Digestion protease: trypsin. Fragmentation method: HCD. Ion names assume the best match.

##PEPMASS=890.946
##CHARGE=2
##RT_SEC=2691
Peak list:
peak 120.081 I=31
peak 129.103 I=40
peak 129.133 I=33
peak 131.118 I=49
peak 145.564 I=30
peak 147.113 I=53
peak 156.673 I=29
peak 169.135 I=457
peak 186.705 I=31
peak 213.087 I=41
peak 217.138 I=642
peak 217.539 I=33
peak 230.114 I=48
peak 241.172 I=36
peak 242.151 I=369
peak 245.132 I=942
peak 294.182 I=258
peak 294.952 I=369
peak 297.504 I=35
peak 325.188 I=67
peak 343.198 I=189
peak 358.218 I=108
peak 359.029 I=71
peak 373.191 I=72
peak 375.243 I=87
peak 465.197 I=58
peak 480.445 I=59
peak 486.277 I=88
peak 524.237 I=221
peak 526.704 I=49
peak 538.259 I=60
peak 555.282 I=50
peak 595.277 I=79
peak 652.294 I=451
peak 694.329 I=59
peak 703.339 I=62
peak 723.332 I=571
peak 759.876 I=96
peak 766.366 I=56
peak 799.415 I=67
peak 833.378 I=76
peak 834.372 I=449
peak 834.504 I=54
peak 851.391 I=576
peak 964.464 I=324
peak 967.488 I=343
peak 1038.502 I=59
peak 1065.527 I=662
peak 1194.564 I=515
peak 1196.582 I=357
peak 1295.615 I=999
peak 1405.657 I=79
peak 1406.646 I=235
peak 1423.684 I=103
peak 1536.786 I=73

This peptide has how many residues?
The peptide is 16 residues long.

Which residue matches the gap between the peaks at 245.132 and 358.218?
They sit 113.086 apart, and that matches leucine or isoleucine (L/I) (residue mass 113.084).

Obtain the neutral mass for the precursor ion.
1779.877 Da. Working: subtract the proton mass 1.00728 from the m/z, then multiply by 2.

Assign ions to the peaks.
y1 +K (147.113), y2 +F (294.182), y4 +DD (524.237), y5 +A (595.277), y6 +G (652.294), y7 +A (723.332), y8 +Q (851.391), y9 +I (964.464), y10 +T (1065.527), y11 +E (1194.564), y12 +T (1295.615), y13 +Q (1423.684), b2 +LM (245.132), b3 +L (358.218), b4 +Q (486.277), y1-H2O (129.103), y8-H2O (833.378), y8-NH3 (834.372), y13-H2O (1405.657), y13-NH3 (1406.646), y13-H2O++ (703.339), y14-H2O++ (759.876), b7-H2O (799.415), a2 (217.138), internal QT (230.114), internal LQ (242.151), internal LQT-H2O (325.188), internal LQT (343.198), internal MLQ (373.191), immonium F (120.081)

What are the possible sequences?
LMLQTETIQAGADDFK
Assignment confidence: very high, 99%
Close rivals: -